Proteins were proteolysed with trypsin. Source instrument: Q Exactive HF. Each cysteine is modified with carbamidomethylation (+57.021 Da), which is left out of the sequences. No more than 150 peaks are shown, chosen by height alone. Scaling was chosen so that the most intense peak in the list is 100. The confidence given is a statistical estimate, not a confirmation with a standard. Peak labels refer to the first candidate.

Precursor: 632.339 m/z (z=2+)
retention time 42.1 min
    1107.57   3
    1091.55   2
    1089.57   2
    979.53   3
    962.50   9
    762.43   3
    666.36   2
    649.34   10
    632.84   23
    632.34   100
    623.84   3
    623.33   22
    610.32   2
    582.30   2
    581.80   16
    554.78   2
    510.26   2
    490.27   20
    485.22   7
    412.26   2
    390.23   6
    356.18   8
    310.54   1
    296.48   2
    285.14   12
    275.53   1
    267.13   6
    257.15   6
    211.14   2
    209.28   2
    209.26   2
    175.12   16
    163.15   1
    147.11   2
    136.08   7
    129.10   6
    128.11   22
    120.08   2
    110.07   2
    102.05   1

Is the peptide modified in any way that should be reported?
Affirmative: acetylation on the N-terminus.

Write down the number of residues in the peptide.
The peptide has 10 residues.

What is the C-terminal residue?
R (arginine).

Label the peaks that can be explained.
632.34 (p²⁺), 632.84 (p²⁺ iso1), 128.11 (a1), 623.33 (p-H2O²⁺), 490.27 (y8²⁺), 175.12 (y1), 285.14 (b2), 649.34 (y5-NH3), 962.50 (y8-NH3), 356.18 (b3), 485.22 (b4), 136.08 (Y immonium), 390.23 (y6²⁺), 267.13 (b2-H2O), 257.15 (a2), 762.43 (y6-NH3), 979.53 (y8), 623.84 (p-H2O²⁺ iso1), 1089.57 (b9), 666.36 (y5), 554.78 (y9²⁺), 1091.55 (y9-NH3), 102.05 (E immonium)

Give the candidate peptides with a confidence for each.
1. [Acetyl]-LEAEIATYRR (very likely, 85%)
2. none of these (long shot, 15%)

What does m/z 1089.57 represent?
The peak at m/z 1089.57 is assigned to b9, which represents the first 9 residues (LEAEIATYR), charge 1+.

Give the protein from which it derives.
Keratin, type I cytoskeletal 18 (KRT18, P05783), residues 373 to 382.

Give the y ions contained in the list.
y1, y5, y6, y8 and y9.